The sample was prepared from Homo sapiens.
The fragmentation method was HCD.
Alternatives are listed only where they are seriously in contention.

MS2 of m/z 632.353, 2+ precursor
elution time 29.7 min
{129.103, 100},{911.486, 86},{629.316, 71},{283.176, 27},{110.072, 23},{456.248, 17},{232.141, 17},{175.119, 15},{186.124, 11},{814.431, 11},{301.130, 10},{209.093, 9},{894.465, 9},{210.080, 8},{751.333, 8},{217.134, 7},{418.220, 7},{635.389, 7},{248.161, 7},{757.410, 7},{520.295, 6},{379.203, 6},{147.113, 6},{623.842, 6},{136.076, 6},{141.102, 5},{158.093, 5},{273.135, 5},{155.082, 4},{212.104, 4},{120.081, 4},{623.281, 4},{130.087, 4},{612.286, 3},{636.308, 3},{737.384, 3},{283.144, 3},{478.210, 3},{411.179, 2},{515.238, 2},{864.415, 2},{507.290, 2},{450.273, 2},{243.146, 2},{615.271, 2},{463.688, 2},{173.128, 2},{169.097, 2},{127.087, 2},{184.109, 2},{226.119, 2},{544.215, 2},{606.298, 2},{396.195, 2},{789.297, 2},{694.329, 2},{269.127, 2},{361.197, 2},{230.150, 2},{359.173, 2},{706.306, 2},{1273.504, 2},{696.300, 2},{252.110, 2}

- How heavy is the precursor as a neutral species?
  Multiplying (m/z − 1.00728) by 2 gives a neutral mass of 1262.691 Da.

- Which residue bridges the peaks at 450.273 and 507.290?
  The observed gap, 57.017, agrees with the residue mass of glycine (G), 57.021.

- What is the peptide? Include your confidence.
  [Gln->pyro-Glu]-QLKPGKPNGWR (high)

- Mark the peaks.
  127.087 PG-CO internal, 155.082 PG internal, 158.093 y1-NH3, 175.119 y1, 184.109 PN-CO internal, 186.124 GK internal, 212.104 PN internal, 269.127 PNG internal, 283.176 KPG internal, 361.197 y2, 418.220 y3, 450.273 b4, 456.248 y8(2+), 507.290 b5, 515.238 y4-NH3, 520.295 y9(2+), 612.286 y5-NH3, 623.842 parent-NH3(2+), 629.316 y5, 635.389 b6, 757.410 y6, 814.431 y7, 894.465 y8-NH3, 911.486 y8

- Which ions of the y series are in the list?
  y1, y2, y3, y5, y6, y7, y8 and y9.

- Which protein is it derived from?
  ADP-ribosylhydrolase ARH1 (ADPRH, P54922), residues 109 to 119.